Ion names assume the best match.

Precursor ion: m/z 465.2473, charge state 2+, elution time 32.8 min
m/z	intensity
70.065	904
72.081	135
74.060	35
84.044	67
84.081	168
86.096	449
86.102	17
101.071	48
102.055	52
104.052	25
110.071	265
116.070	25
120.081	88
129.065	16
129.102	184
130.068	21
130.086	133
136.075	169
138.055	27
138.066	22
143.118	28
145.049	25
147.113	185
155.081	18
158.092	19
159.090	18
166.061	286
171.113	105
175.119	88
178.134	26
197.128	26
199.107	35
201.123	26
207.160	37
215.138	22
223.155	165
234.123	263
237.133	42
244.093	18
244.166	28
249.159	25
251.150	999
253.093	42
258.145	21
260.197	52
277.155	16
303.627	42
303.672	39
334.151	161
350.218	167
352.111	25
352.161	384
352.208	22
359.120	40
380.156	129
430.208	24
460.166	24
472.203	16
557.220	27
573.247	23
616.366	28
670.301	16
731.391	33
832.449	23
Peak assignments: 147.113 -> y1, 260.197 -> y2, 244.166 -> y4²⁺, 616.366 -> y5, 731.391 -> y6, 832.449 -> y7, 199.107 -> b2, 557.220 -> b5, 670.301 -> b6, 129.102 -> y1-H2O, 130.086 -> y1-NH3, 171.113 -> a2, 359.120 -> int(DEN), 460.166 -> int(TDEN), 472.203 -> int(DENL), 70.065 -> imm P, 74.060 -> imm T, 84.044 -> imm E-H2O, 84.081 -> imm K-NH3, 86.096 -> imm L/I, 102.055 -> imm E
Top hit: PTDENLLK
Match probability: 90%
Modified residues: none
Chemical formula: C40H68N10O15
Calculated mass: 928.4866 Da
Matched intensity: 39%
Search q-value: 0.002
Observed mass: 928.480 Da

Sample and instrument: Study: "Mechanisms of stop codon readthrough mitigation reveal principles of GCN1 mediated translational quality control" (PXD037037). Organisms in this study: Caenorhabditis elegans and Homo sapiens. Digestion was done with trypsin. Instrument and fragmentation method: Q Exactive HF, HCD.